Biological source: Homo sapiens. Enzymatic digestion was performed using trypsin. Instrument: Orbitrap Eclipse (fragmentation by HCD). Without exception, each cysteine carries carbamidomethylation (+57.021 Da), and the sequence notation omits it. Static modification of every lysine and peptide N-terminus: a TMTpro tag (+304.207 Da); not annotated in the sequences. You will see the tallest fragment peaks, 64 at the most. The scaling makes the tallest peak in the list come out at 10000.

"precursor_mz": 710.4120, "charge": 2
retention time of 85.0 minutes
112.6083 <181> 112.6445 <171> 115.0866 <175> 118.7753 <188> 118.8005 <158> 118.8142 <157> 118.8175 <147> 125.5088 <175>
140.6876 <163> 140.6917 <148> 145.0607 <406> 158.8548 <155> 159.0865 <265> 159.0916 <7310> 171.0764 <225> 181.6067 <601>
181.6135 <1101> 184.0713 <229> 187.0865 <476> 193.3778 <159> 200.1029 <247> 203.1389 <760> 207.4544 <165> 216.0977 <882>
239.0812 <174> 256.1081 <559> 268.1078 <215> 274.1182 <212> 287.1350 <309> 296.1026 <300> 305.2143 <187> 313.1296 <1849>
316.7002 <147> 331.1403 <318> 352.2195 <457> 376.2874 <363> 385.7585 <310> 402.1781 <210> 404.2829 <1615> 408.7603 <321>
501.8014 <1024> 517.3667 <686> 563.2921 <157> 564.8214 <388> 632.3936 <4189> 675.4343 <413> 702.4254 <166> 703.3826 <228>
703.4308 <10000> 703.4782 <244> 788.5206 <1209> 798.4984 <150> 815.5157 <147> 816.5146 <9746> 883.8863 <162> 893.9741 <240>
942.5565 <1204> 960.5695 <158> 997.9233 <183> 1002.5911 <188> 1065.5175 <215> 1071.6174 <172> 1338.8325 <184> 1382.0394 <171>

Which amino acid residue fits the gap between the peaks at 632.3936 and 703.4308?
They sit 71.0372 apart, and that matches alanine (A) (residue mass 71.0371).

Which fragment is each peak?
y2 at 203.1389, b1 at 404.2829, b2 at 517.3667, b3 at 632.3936, b4 at 703.4308, b5 at 816.5146, b6 at 1002.5911, b5-H2O at 798.4984, b7-H2O at 1071.6174, a1 at 376.2874, a4 at 675.4343, a5 at 788.5206, int SG at 145.0607, int GAA at 200.1029, int SGA at 216.0977, int WS-H2O at 256.1081, int WS at 274.1182, int SGAA at 287.1350, int WSG-H2O at 313.1296, int WSG at 331.1403, int WSGA at 402.1781, Imm-W at 159.0916, intact tag at 305.2143

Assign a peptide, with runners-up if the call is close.
VLDAIWSGAAL, probability 99%